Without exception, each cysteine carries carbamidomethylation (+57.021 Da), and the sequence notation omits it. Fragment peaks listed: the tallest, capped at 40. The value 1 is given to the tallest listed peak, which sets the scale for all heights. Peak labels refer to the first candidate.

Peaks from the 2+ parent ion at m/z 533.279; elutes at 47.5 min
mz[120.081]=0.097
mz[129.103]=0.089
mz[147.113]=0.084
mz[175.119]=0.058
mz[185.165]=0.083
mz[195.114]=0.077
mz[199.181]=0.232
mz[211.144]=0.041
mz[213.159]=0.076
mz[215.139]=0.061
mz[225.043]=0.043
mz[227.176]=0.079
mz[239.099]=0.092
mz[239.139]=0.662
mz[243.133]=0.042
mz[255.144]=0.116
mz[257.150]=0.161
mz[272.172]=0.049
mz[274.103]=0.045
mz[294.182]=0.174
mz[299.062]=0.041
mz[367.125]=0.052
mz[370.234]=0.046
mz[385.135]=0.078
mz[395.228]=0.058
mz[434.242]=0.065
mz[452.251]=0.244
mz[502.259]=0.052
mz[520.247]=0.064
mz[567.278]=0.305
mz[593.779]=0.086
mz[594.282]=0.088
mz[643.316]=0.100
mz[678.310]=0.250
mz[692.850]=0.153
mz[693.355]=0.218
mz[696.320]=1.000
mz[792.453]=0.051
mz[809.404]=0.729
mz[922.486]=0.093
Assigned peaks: y(1) +K = 147.113 | y(2) +F = 294.182 | y(3) +T = 395.228 | y(4) +G = 452.251 | y(5) +D = 567.278 | y(6) +E = 696.320 | y(7) +L = 809.404 | y(8) +L = 922.486 | b(2) +[+42.0106]-TL = 257.150 | b(3) +L = 370.234 | y(1)-H2O = 129.103 | y(4)-H2O = 434.242 | y(6)-H2O = 678.310 | b(2)-H2O = 239.139 | int(LL-CO) = 199.181 | int(LE-CO) = 215.139 | int(LL) = 227.176 | int(LE) = 243.133 | int(DGT) = 274.103 | imm. F = 120.081
Candidate sequences: {"[+42.0106]-TLLEDGTFK": 0.99}
Elemental formula: C48H76N10O17
Monoisotopic mass: 1064.5390 Da
Share of listed intensity explained: 74%
Protein: NmrA-like family domain-containing protein 1 (NMRAL1, Q9HBL8)
Residues: 23-31
Taxon: Homo sapiens
Neutral mass: 1064.543 Da
Residues the ladder does not order: none

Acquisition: The sample analysed here came from Homo sapiens. Proteins were cut into peptides with trypsin. Fragmentation used: HCD.